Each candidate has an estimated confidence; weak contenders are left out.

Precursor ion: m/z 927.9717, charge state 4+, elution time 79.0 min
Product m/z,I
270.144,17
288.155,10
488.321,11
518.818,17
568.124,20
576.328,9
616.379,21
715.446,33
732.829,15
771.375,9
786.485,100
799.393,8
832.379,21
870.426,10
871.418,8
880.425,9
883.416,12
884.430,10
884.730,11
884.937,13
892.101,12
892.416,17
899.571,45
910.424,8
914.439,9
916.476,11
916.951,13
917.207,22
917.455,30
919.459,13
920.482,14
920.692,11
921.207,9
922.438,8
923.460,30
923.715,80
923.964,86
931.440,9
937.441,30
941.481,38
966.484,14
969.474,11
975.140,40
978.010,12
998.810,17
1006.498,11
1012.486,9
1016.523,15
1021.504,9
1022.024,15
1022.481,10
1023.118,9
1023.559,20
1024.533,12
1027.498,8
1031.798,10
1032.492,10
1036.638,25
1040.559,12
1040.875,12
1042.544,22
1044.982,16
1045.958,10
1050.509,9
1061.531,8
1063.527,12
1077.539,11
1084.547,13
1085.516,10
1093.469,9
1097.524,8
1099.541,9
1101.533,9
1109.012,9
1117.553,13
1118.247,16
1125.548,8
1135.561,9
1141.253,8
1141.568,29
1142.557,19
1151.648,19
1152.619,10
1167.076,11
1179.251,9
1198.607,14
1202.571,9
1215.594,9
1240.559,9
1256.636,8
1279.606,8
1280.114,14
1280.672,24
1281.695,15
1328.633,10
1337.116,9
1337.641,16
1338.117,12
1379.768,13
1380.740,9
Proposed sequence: SSLATMAHAQSLVEAQPNVDKLVEDHLAVQSLIR with a calcium ion in place of two protons (+37.947 Da); the site is not settled (high, 90%)
Observed mass: 3707.858 Da
Fragment assignments: 488.321 (y4), 616.379 (y5 +Q), 715.446 (y6 +V), 786.485 (y7 +A), 899.571 (y8 +L), 1036.638 (y9 +H), 518.818 (y9^2), 1151.648 (y10 +D), 576.328 (y10^2), 1280.672 (y11 +E), 1379.768 (y12 +V), 1023.559 (y18^2), 1016.523 (y27^3), 1117.553 (y30^3 +TMA), 1141.253 (y31^3 +A), 288.155 (b3 +SSL), 870.426 (b9), 1085.516 (b11 +QS), 1198.607 (b12 +L), 732.829 (b14^2 +VE(ca)), 832.379 (b16^2 +AQ), 1044.982 (b20^2), 1109.012 (b21^2 +K), 1279.606 (b24^2 +LVE), 1337.116 (b25^2 +D), 937.441 (b26^3 +H), 975.140 (b27^3 +L), 998.810 (b28^3 +A), 270.144 (b3-18), 1328.633 (b25-17^2), 923.460 (p-18^4), 923.715 (p-17^4), 923.964 (p-17^4 iso1), 1280.114 (b24^2 iso1)

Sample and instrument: The sample derives from Mus musculus. Sample details: strain: NRAS-mutated mouse melanoma cells; material: cultured melanoma cells; medium: HAM F-12 with 10% fetal bovine serum; extract: anti-ARAF immunoprecipitation, on-bead tryptic digest. The digesting enzyme was trypsin. Fragmentation was carried out by HCD, with Q Exactive HF-X as the instrument.